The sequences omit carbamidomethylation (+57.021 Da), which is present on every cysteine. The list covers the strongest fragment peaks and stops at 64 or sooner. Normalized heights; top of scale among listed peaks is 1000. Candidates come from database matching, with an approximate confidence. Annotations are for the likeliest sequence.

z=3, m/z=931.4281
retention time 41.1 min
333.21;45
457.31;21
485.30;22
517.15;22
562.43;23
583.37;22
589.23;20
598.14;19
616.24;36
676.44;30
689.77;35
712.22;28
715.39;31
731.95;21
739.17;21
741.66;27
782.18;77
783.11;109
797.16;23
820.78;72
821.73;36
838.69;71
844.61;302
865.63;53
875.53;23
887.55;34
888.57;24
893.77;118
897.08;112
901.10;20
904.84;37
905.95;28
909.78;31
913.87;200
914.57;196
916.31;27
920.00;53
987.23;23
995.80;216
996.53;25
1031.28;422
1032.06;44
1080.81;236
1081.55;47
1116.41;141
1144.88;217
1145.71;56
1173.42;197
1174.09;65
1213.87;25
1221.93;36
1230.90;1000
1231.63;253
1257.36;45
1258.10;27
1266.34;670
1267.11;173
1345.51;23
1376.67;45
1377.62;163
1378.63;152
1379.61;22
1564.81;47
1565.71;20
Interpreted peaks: 333.21 (b3) | 583.37 (y5) | 616.24 (b7-NH3) | 676.44 (y11++) | 797.16 (y13++) | 844.61 (y23+++) | 865.63 (y14++) | 875.53 (y7) | 893.77 (y24+++) | 913.87 (y15++) | 995.80 (y16++) | 1031.28 (y17++) | 1080.81 (y18++) | 1116.41 (y19++) | 1144.88 (y20++) | 1173.42 (y21++) | 1230.90 (y22++) | 1266.34 (y23++)
Proposed sequence: NFAN(deam)GGAVAYPHIQSPYEYEEAAHR (moderate)
Neutral mass: 2791.262 Da

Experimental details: Taxonomy: Trypanosoma brucei brucei TREU927. Affinity-purified small subunit assembly intermediate of the Trypanosoma brucei mitochondrial ribosome was analysed by LC-MS/MS to inventory mitoribosomal proteins and maturation factors. The inventory supported a cryo-EM structure. No comparison groups are designed. Recorded for this sample: strain: TREU927; material: affinity-purified mitoribosomal small subunit assembly intermediate. enzyme=trypsin. Note that the instrument was LTQ Orbitrap Elite. Fragment m/z values are accurate only to about 0.5.